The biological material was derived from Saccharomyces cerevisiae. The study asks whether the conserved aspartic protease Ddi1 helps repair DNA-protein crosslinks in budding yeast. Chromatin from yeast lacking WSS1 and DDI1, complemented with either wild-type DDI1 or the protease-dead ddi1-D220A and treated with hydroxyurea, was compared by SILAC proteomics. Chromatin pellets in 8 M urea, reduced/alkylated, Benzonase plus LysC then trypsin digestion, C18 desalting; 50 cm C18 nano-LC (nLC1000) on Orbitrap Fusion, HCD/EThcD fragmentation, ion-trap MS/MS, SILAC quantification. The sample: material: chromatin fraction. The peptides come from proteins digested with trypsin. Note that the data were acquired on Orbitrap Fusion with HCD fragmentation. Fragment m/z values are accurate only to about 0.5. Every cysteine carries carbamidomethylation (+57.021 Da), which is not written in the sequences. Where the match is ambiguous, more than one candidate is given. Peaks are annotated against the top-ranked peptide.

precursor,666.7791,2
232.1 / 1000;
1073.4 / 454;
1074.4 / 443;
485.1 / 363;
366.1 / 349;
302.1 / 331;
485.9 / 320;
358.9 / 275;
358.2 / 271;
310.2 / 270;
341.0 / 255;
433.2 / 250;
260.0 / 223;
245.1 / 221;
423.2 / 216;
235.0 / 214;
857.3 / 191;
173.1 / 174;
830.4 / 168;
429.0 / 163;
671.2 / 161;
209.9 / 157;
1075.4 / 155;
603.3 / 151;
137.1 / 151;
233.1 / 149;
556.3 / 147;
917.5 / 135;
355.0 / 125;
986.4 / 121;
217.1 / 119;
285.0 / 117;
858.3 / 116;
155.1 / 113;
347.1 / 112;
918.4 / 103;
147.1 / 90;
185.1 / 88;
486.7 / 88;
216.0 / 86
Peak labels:
185.1  y1
556.3  y4
671.2  y5
857.3  y6
986.4  y7
1073.4  y8
260.0  b2
347.1  b3
232.1  a2
858.3  y6 isotope
Best candidate: CVSEWDNEQR(+10.01)
Confidence: 0.99
Chemical formula: C47[13C]6H79N13[15N]4O21S
Calculated mass: 1331.5440 Da
Bond coverage: 6 of 9
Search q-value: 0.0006
Observed mass: 1331.544 Da
Order taken from the database: C1-V2, N7-Q9